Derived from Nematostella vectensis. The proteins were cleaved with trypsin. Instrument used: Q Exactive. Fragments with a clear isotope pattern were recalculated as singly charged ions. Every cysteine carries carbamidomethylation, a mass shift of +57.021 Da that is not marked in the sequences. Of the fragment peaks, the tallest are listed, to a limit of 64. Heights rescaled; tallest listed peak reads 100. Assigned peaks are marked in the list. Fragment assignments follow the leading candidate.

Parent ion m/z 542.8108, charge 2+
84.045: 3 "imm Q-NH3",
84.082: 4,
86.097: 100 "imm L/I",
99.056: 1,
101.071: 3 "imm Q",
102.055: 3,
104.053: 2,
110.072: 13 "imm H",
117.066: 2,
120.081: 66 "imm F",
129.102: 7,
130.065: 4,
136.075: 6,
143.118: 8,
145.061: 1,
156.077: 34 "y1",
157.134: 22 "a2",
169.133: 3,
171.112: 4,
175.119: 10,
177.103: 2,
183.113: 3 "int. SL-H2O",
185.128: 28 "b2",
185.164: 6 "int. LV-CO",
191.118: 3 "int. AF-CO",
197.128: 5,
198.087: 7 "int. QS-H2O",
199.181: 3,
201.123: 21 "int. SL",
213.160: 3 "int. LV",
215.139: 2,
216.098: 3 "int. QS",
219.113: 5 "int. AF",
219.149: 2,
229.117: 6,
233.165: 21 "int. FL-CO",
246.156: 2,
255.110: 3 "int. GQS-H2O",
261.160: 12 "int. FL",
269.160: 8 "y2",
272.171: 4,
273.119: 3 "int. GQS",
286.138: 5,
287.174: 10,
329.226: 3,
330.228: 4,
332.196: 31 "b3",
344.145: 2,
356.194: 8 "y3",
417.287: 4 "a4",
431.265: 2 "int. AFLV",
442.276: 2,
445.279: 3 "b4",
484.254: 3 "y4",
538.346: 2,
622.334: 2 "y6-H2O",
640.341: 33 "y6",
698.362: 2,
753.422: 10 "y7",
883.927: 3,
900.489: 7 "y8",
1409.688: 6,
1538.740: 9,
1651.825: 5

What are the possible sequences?
LAFLVGQSLH (high)

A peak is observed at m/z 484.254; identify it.
At m/z 484.254 the ion is y4, which denotes the last 4 residues (QSLH), charge 1+.

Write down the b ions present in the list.
b2, b3 and b4.